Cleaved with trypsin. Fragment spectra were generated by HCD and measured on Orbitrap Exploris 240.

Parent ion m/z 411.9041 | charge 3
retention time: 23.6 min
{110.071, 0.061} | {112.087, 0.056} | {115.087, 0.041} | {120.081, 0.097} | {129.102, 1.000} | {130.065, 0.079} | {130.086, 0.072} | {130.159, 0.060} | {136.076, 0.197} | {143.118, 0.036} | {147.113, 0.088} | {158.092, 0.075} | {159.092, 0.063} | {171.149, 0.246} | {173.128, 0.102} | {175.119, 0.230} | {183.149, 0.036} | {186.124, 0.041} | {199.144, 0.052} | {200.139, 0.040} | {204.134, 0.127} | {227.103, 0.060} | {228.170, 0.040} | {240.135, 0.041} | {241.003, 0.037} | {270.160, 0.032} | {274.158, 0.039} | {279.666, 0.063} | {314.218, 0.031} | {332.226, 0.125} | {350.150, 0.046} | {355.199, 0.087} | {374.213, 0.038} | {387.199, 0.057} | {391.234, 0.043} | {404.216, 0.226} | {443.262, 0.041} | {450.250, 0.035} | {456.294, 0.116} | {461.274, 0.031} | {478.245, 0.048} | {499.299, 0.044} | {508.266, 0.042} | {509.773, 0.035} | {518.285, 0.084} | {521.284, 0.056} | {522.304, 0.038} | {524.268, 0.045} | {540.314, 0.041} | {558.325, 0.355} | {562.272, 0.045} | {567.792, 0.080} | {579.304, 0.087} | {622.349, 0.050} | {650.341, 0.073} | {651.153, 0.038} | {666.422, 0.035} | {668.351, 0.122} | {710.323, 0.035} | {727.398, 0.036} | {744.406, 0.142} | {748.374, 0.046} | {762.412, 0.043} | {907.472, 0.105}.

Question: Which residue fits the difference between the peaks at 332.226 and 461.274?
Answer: The interval measures 129.048 and matches glutamate (E), residue mass 129.043.

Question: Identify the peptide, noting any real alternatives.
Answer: VVKYWPEKGK - very high

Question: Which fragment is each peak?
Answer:
- 129.102: y1-H2O
- 130.086: y1-NH3
- 136.076: immonium Y
- 147.113: y1
- 159.092: immonium W
- 171.149: a2
- 186.124: y2-H2O
- 199.144: b2
- 204.134: y2
- 279.666: y5(2+)
- 314.218: y3-H2O
- 332.226: y3
- 355.199: PEK internal
- 391.234: VKY internal
- 443.262: y4-H2O
- 461.274: y4
- 478.245: KYW internal
- 509.773: y8-NH3(2+)
- 518.285: y8(2+)
- 540.314: y5-H2O
- 558.325: y5
- 744.406: y6
- 907.472: y7

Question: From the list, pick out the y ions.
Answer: y1, y2, y3, y4, y5, y6, y7 and y8.